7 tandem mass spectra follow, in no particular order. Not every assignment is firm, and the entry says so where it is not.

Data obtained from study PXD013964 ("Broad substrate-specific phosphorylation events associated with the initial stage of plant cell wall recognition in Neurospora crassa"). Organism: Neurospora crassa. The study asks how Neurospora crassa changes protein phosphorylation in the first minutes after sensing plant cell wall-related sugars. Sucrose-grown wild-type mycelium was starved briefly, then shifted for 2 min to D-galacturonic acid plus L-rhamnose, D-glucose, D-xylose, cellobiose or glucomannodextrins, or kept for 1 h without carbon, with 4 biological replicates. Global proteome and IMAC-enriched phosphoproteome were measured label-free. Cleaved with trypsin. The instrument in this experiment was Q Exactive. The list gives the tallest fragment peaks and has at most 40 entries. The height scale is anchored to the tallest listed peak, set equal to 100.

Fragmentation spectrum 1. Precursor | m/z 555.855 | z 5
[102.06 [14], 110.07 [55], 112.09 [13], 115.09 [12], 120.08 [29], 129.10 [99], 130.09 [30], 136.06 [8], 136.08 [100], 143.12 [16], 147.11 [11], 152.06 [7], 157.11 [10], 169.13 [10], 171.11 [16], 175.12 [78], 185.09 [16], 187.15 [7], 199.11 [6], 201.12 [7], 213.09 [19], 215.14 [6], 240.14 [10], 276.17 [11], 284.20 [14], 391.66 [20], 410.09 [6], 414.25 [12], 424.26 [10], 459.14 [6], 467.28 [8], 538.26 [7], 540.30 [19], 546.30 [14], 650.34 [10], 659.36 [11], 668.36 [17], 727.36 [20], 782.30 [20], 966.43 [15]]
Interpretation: unknown

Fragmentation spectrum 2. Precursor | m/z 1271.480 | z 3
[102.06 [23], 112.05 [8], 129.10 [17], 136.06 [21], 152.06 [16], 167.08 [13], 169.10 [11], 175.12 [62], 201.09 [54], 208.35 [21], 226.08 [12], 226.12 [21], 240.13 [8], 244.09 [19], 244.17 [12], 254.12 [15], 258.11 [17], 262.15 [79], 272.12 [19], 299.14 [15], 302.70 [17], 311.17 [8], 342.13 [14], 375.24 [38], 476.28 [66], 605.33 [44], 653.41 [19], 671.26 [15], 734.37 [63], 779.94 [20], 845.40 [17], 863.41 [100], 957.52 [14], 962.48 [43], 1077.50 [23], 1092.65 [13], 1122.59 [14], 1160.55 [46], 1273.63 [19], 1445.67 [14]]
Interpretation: EAAEGSGS[+79.9663]PEDVDNDNENENNGDIT[+79.9663]DVEEETLSR with an M+2 precursor
Est. probability: 65%
Lower-ranked matches: EAAEGS[+79.9663]GSPEDVDNDNENENNGDIT[+79.9663]DVEEETLSR with an M+2 precursor (prob. 25%)
Same sequence; the site is what is uncertain.
Source protein: HMG box domain-containing protein (NCU07568, Q7S1Y5)
Peak annotations, taking the likeliest candidate: 102.06 [a1], 175.12 [y1], 201.09 [b2], 226.08 [internal NE-H2O], 244.09 [internal NE], 254.12 [b3-H2O], 258.11 [internal AEG], 262.15 [y2], 272.12 [b3], 342.13 [internal PED], 375.24 [y3], 476.28 [y4], 605.33 [y5], 671.26 [b8-H3PO4], 734.37 [y6], 845.40 [y7-H2O], 863.41 [y7], 962.48 [y8], 1077.50 [y9], 1160.55 [y10-H3PO4], 1273.63 [y11-H3PO4], 1445.67 [y13-H3PO4]

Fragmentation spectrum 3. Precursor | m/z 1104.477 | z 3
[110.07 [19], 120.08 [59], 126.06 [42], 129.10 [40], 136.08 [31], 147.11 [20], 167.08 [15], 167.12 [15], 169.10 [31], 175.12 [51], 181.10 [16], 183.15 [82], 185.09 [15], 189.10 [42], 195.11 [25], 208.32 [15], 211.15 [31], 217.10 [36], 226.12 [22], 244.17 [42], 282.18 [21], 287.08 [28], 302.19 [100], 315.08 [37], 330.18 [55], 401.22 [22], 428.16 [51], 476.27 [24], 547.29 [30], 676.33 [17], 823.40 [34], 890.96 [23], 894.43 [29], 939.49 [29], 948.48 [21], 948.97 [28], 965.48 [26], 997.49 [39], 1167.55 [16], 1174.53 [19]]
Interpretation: S[+79.9663]FIPIAESSSDHFETANETSDAAFETAAER with an M+1 precursor
Est. probability: 85%
Chemical formula: C138H205N36O57P; Source protein: AMI1 protein (eat-3, Q7SDY4)
Peak annotations: 110.07 [immonium H], 120.08 [immonium F], 175.12 [y1], 217.10 [b2-H3PO4], 282.18 [internal PIA], 287.08 [a2], 315.08 [b2], 330.18 [b3-H3PO4], 428.16 [b3], 547.29 [y5], 676.33 [y6], 823.40 [y7], 894.43 [y8], 965.48 [y9], 1167.55 [y11]

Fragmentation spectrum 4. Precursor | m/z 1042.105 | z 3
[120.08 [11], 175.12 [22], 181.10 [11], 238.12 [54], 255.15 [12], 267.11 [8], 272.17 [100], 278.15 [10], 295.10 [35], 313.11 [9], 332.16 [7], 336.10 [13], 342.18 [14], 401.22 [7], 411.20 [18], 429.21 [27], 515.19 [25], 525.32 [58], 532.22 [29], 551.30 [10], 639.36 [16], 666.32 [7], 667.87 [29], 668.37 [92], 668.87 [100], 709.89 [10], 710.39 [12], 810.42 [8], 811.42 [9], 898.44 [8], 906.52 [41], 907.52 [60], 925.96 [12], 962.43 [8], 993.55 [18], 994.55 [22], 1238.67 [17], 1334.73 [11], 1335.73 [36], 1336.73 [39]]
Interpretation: IRDPS[+79.9663]PPNPDANGDLDEYDPAQSM[+15.9949]QER with an M+1 precursor
Est. probability: 35%
Lower-ranked matches: IRDPSPPNPDANGDLDEY[+79.9663]DPAQSM[+15.9949]QER with an M+1 precursor (prob. 25%)
Same sequence; the site is what is uncertain.
Peak annotations, taking the likeliest candidate: 175.12 [y1], 551.30 [b5-H3PO4], 898.44 [y8-CH4SO], 962.43 [y8]

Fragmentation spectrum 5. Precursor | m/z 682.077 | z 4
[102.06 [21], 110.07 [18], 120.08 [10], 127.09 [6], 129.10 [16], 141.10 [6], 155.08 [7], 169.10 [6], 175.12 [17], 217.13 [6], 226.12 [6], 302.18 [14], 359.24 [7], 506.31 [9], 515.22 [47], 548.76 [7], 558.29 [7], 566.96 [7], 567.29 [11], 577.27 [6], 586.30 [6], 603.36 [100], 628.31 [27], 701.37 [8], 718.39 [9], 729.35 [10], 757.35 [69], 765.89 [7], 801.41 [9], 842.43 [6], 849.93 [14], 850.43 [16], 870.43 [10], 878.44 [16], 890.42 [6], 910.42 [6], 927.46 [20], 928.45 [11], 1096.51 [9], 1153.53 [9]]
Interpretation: none found

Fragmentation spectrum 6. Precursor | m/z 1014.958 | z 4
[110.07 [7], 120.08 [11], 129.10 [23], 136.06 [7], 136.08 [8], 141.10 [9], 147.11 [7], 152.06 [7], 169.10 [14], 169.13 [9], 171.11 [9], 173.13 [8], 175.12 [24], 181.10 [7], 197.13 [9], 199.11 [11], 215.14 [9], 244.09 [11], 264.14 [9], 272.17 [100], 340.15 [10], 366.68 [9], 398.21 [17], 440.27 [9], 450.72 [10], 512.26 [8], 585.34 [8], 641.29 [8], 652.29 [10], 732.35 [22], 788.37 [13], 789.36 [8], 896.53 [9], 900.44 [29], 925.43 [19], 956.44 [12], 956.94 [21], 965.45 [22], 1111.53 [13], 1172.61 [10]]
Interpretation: VVKDAQEEVEAPVPEDSHNADETAGSAT[+79.9663]PTPAPESNGTK with an M+2 precursor
Est. probability: 35%
Lower-ranked matches: VVKDAQEEVEAPVPEDSHNADETAGSATPT[+79.9663]PAPESNGTK with an M+2 precursor (prob. 10%); VVKDAQEEVEAPVPEDSHNADETAGS[+79.9663]ATPTPAPESNGTK with an M+2 precursor (prob. 5%); VVKDAQEEVEAPVPEDS[+79.9663]HNADETAGSATPTPAPESNGTK with an M+2 precursor (prob. 5%)
Same sequence; the site is what is uncertain.
Peak annotations, taking the likeliest candidate: 110.07 [immonium H], 129.10 [y1-H2O], 147.11 [y1], 366.68 [y7(2+)], 450.72 [y9(2+)], 732.35 [y7], 900.44 [y9]

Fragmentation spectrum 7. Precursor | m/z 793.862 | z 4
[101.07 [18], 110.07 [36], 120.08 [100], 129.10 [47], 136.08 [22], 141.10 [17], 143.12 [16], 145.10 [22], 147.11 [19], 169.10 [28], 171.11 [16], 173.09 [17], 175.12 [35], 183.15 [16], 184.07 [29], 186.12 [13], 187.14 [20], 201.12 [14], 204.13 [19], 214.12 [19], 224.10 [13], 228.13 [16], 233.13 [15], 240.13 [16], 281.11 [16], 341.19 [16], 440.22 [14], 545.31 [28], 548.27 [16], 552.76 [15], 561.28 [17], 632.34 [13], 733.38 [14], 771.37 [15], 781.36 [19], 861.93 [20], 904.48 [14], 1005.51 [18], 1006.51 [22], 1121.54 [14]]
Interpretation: DRS[+79.9663]VGGPETRFPIS[+79.9663]PSGITSPTSSQQHGK with an M+2 precursor
Est. probability: 25%
Lower-ranked matches: DRSVGGPETRFPIS[+79.9663]PSGITS[+79.9663]PTSSQQHGK with an M+2 precursor (prob. 5%); DRS[+79.9663]VGGPETRFPISPSGITS[+79.9663]PTSSQQHGK with an M+2 precursor (prob. 5%)
Same sequence; the site is what is uncertain.
Peak annotations, taking the likeliest candidate: 101.07 [immonium Q], 110.07 [immonium H], 120.08 [immonium F], 129.10 [y1-H2O], 147.11 [y1], 186.12 [y2-H2O], 204.13 [y2], 214.12 [internal VGG], 341.19 [y3], 440.22 [b4-H3PO4], 771.37 [y7], 781.36 [b14-H3PO4(2+)]